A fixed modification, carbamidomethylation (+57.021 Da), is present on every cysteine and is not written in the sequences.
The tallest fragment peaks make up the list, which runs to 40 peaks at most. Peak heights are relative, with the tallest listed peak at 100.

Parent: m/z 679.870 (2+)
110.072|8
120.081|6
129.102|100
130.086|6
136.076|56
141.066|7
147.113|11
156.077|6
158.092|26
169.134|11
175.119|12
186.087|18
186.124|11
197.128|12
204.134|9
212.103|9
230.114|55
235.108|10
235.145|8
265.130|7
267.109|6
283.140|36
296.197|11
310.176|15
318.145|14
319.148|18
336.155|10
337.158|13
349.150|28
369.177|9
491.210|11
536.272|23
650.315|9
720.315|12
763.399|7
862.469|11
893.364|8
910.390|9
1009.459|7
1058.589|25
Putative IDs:
#1 DGKPVVINPEYK (prob. 0.99)
Modifications: none
Chemical formula: C62H99N15O19
Matched intensity: 46%
Bond coverage: 7 of 11
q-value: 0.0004
Protein match: Signal recognition particle 14 kDa protein (LOC118275835, A0A2H1WYW6)
Position in protein: 43-54
Protein's organism: Spodoptera frugiperda
Order taken from the database: D1-K3, P4-V5, P9-E10
Peaks accounted for: 129.102 y1-18, 130.086 y1-17, 136.076 immonium Y, 147.113 y1, 283.140 b3-18, 296.197 internal PVV, 310.176 y2, 536.272 y4, 650.315 y5, 763.399 y6, 862.469 y7, 1058.589 y9

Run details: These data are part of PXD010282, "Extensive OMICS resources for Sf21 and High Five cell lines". Species in the dataset: Spodoptera frugiperda and Trichoplusia ni. Conditions of this sample: strain: Sf21; material: cells; extract: tryptic peptides, high pH reversed-phase prefractionated; method: MaxQuant Andromeda peak list, HCD FTMS. Cleaved with trypsin. The software merged each recognised isotope cluster into one peak at charge 1.